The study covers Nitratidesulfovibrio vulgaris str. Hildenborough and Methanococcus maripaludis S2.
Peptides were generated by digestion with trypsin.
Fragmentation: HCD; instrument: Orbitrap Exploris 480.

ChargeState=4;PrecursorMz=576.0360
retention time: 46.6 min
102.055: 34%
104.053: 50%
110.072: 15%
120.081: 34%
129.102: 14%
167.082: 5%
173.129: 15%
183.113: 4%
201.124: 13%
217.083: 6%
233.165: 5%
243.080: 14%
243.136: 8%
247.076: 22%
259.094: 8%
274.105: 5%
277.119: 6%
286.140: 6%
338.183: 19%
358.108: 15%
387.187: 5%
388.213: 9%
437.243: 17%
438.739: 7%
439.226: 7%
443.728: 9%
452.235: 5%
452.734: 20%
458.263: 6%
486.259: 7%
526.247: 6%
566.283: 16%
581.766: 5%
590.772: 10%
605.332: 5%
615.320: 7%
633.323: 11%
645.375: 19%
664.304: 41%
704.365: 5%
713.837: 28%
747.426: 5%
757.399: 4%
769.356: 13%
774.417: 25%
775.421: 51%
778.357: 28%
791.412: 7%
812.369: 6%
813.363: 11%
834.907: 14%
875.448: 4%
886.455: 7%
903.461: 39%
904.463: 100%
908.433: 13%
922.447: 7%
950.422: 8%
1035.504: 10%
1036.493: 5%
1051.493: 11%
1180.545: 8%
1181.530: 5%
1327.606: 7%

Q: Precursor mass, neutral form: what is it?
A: 2300.115 Da, i.e. (m/z − 1.00728) × 4.

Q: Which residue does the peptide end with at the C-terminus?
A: Lysine, written K.

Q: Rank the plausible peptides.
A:
- VTDGLFLEVFEEMSKHYEK [99%]

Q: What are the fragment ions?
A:
104.053: immonium M
664.304: y(10) 2+
120.081: immonium F
102.055: immonium E
778.357: y(12) 2+
713.837: y(11) 2+
110.072: immonium H
173.129: a(2)
834.907: y(13) 2+
129.102: y(1)-H2O
908.433: y(14) 2+
201.124: b(2)
769.356: y(12)-H2O 2+
1051.493: y(8)
633.323: b(6)
590.772: y(9) 2+
1180.545: y(9)
439.226: y(3)
922.447: y(7)
791.412: y(6)
486.259: b(5)
615.320: b(6)-H2O
1327.606: y(10)
286.140: internal-DGL
458.263: a(5)
526.247: y(8) 2+
274.105: internal-TDG
704.365: y(5)
605.332: a(6)
387.187: internal-TDGL
581.766: y(9)-H2O 2+
183.113: b(2)-H2O
875.448: b(8)

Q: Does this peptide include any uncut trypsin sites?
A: 1, on the C-terminal side of K15.

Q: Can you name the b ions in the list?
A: b2, b5, b6 and b8.